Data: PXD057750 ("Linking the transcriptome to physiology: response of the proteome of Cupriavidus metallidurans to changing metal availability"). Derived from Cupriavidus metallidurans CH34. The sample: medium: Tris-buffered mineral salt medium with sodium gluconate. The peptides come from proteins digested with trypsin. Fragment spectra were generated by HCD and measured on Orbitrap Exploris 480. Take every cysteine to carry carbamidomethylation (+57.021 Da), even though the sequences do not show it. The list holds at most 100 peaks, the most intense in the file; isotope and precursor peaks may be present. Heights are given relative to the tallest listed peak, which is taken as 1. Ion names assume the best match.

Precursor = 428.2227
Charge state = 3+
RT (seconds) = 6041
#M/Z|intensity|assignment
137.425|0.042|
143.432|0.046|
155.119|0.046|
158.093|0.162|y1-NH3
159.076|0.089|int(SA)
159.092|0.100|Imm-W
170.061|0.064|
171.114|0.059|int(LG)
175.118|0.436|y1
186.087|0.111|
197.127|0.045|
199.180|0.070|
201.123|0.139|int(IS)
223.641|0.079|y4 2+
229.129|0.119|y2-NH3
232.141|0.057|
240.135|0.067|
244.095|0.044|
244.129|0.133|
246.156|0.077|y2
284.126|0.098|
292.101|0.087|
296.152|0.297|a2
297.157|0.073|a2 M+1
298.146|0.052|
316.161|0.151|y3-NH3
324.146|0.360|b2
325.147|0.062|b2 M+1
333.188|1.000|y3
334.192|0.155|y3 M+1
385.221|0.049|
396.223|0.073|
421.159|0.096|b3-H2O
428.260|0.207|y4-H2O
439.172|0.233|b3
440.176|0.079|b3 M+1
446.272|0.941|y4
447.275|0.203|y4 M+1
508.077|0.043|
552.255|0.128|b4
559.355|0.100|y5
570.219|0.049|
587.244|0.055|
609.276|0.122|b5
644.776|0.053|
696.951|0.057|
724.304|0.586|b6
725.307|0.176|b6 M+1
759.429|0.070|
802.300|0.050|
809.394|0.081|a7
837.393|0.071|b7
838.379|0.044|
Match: HWDLGDIISAR
How sure: 99%
Error: -0.2 ppm
Share of listed intensity explained: 81%
Backbone bonds with an ion: 9 of 10
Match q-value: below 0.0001
Protein's organism: Cupriavidus metallidurans
Observed mass: 1281.646 Da
Residues whose order the peaks leave open: H1-W2